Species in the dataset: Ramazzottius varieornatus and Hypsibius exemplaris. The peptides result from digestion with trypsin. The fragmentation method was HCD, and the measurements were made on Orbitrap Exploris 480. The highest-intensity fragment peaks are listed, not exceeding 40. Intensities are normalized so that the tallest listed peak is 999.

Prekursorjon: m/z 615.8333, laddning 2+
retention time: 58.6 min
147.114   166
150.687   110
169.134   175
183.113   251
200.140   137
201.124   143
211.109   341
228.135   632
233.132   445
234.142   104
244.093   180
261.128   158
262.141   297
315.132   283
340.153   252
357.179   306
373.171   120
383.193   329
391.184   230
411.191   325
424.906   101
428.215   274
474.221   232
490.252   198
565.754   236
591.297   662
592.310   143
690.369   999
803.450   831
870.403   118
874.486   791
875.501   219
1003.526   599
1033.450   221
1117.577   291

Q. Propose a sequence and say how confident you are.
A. LNEAIVTVEDK, probability 99%

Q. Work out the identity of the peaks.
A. 147.11 y1, 183.11 internal-VT-H2O, 200.14 a2, 201.12 internal-VT, 211.11 b2-NH3, 228.14 b2, 244.09 internal-NE, 262.14 y2, 315.13 internal-NEA, 340.15 b3-NH3, 357.18 b3, 373.17 y3-H2O, 391.18 y3, 411.19 b4-NH3, 428.22 b4, 490.25 y4, 591.30 y5, 690.37 y6, 803.45 y7, 874.49 y8, 1003.53 y9, 1117.58 y10

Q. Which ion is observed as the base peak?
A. The signal at m/z 690.369 corresponds to y6, namely the last 6 residues (VTVEDK), charge 1+.